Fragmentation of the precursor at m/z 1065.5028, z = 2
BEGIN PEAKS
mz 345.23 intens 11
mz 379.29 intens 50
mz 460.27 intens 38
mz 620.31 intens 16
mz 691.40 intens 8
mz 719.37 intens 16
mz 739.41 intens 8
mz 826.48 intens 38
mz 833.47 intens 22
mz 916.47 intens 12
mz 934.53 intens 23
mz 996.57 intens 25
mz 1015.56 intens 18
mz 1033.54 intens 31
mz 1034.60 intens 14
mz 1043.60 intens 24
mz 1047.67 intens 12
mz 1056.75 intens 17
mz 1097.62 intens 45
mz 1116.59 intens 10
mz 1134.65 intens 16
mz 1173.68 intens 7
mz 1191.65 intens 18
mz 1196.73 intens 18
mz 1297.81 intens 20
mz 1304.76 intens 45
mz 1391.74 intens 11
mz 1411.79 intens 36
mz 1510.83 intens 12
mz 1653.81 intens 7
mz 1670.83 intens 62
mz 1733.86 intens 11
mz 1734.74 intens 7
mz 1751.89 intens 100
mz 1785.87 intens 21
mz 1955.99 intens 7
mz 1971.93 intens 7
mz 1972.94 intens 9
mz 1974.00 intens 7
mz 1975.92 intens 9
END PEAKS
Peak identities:
mz,ion
379.29,y3 +GFR
739.41,y7
826.48,y8 +S
996.57,y10 +GI
1097.62,y11 +T
1196.73,y12 +V
1297.81,y13 +T
1411.79,y14 +N
1510.83,y15 +V
1670.83,y16 +C[+57.0215]
1785.87,y17 +D
345.23,b1 +[+229.1629]-D
460.27,b2 +D
620.31,b3 +C[+57.0215]
719.37,b4 +V
833.47,b5 +N
934.53,b6 +T
1033.54,b7 +V
1134.65,b8 +T
1191.65,b9 +G
1304.76,b10 +I
1391.74,b11 +S
1751.89,b15
1955.99,b17 +GF
1653.81,y16-NH3
916.47,b6-H2O
1015.56,b7-H2O
1116.59,b8-H2O
1173.68,b9-H2O
1733.86,b15-H2O
691.40,a4
1056.75,p-H2O(2+)
1034.60,b7+i
1734.74,b15-H2O+i
Leading candidate: [+229.1629]-DDC[+57.0215]VNTVTGISSGTDGFR (firm, 99%)
Chemical formula: C84[13C]4H141N24[15N]O34S
Monoisotopic mass: 2128.9898 Da
Bonds covered: 13 of 17
Protein's organism: Homo sapiens
Precursor neutral mass: 2128.991 Da
Order not fixed by the main ion series: S12-D15, G16-F17

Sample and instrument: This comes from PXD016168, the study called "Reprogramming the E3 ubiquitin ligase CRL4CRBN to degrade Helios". Sample organism: Homo sapiens. The sample: run type: fraction series; strain: Jurkat; material: cells; health: T-cell acute lymphoblastic leukemia cell line; time: 4 hours; tmt channels: vehicle (DMSO) x3, ALV1 1 µM, ALV2 1 µM; fraction: 12. Digest: trypsin. The peptide ions were fragmented by CID; the mass spectrometer was Orbitrap Fusion Lumos. MS2 resolution: low (0.5 m/z tolerance).